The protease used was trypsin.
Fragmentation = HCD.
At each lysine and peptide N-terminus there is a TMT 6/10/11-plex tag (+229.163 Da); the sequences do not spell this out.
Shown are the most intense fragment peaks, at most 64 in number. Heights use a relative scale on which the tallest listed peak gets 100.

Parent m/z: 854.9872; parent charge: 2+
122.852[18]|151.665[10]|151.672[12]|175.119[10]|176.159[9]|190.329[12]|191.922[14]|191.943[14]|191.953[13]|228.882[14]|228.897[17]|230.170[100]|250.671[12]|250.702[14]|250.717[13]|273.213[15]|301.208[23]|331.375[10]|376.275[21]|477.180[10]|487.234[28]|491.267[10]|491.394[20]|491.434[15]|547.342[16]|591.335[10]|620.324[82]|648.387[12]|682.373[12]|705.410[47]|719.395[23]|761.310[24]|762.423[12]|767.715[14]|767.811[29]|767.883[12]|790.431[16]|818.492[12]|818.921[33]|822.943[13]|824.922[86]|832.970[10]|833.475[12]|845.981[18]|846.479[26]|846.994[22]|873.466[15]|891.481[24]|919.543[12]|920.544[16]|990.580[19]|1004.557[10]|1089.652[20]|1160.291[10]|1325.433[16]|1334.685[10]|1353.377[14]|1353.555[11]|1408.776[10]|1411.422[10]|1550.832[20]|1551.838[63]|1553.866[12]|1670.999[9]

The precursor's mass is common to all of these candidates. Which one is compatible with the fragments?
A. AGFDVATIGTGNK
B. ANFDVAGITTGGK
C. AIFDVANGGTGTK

Selected: A, AGFDVATIGTGNK.

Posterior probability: 99%
Peak annotations: 376.275 = y1+ | 547.342 = y3+ | 648.387 = y4+ | 705.410 = y5+ | 818.492 = y6+ | 919.543 = y7+ | 990.580 = y8+ | 1089.652 = y9+ | 1408.776 = y12+ | 301.208 = b1+ | 620.324 = b4+ | 719.395 = b5+ | 790.431 = b6+ | 891.481 = b7+ | 1004.557 = b8+ | 873.466 = b7-H2O+ | 273.213 = a1+ | 845.981 = parent-H2O++ | 846.479 = parent-NH3++ | 230.170 = whole tag